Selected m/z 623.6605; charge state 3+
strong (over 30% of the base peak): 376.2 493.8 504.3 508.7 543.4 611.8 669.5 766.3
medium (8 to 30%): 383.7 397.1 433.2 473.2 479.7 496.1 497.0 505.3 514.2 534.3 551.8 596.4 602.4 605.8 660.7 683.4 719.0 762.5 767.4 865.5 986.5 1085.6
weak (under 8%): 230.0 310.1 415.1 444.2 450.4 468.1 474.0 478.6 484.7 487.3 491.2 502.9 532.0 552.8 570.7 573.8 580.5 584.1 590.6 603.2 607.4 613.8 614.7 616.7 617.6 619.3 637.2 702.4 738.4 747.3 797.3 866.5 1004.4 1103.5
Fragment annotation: 376.2 is y1, 504.3 is y2, 619.3 is y3, 310.1 is y3++, 766.3 is y4, 383.7 is y4++, 865.5 is y5, 611.8 is y6++, 669.5 is y7++, 719.0 is y8++, 479.7 is y8+++, 762.5 is y9++, 508.7 is y9+++, 551.8 is y10+++, 433.2 is b4, 1004.4 is b7, 1103.5 is b8, 683.4 is b10++, 747.3 is b11++, 487.3 is y2-NH3, 602.4 is y3-NH3, 415.1 is b4-H2O, 514.2 is b5-H2O, 986.5 is b7-H2O, 493.8 is b7-H2O++, 1085.6 is b8-H2O, 543.4 is b8-H2O++, 505.3 is y2 13C, 767.4 is y4 13C, 866.5 is y5 13C
Assignment: ESESVDK(tmt)VM(ox)DQK(tmt) (0.99)
Modifications: a TMT 6/10/11-plex tag on K7, oxidation on M9 and a TMT 6/10/11-plex tag on K12
Molecular formula: C72[13C]8H135N17[15N]2O29S
Calculated monoisotopic mass: 1867.9603 Da
Matched intensity: 72%
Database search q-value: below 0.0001
Source protein: Heterogeneous nuclear ribonucleoprotein D0 (HNRNPD, Q14103)
Position in protein: 147-158
Measured neutral mass: 1867.960 Da

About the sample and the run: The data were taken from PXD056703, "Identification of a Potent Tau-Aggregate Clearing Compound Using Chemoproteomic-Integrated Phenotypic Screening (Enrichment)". Species: Homo sapiens. Sample details: strain: SH-SY5Y; material: cell lysate; extract: streptavidin enrichment of probe-labelled proteins. Peptides were produced with trypsin as the protease. The instrument was Orbitrap Fusion Lumos, and the fragmentation method was CID. The fragment scans are low resolution (about ±0.5 m/z).